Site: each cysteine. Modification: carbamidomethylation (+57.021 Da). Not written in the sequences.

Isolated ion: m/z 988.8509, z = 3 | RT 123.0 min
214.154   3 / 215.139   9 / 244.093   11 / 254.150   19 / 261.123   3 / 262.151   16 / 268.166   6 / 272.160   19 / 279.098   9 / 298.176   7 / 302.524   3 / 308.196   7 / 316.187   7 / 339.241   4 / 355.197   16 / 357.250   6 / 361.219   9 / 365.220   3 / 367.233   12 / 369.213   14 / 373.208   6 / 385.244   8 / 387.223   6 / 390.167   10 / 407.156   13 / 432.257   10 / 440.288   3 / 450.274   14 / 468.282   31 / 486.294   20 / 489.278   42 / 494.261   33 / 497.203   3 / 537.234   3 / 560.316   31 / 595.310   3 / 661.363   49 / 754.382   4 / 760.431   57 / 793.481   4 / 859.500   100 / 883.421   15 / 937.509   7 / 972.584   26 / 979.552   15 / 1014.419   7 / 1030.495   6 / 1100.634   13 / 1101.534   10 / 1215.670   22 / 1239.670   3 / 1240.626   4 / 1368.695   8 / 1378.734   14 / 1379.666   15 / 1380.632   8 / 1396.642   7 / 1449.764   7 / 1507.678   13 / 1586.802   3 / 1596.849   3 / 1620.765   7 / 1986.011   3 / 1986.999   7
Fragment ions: y2 +SR (262.151), y3 +V (361.219), y4 +A (432.257), y5 +G (489.278), y6 +A (560.316), y7 +T (661.363), y8 +V (760.431), y9 +V (859.500), y10 +I (972.584), y11 +Q (1100.634), y12 +D (1215.670), y13 +Y (1378.734), y14 +A (1449.764), y15 +F (1596.849), y18 +PYE (1986.011), b3 +VAT (272.160), b4 +I (385.244), b5 +T (486.294), b8 +PPL (793.481), b10 +GE (979.552), b12 +PY (1239.670), b13 +E (1368.695), b15 +FA (1586.802), b3-H2O (254.150), b4-H2O (367.233), b5-H2O (468.282), a4 (357.250), TI internal (215.139), DQ internal (244.093), PY internal (261.123), PLG internal (268.166), YD internal (279.098), TIT-H2O internal (298.176), PPL internal (308.196), TIT internal (316.187), PPLG internal (365.220), ATIT internal (387.223), EPY internal (390.167), YDQ internal (407.156), QIVV internal (440.288), PPLGE internal (494.261), FAYD internal (497.203), PYEF internal (537.234), y18 M+1 (1986.999)
Matches:
1) VATITPPLGEPYEFAYDQIVVTAGAVSR (0.99)
Chemical formula: C136H210N32O42
Monoisotopic mass: 2963.5280 Da
Precursor error: +1.0 ppm
Intensity explained: 81%
Neutral mass: 2963.531 Da
Residues the ladder does not order: V1-T3, P6-L8, G9-E10, P11-Y12, S27-R28

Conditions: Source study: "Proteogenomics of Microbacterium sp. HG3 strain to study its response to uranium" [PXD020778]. Origin (species): Microbacterium sp. Digested with trypsin. Recorded on Q Exactive HF.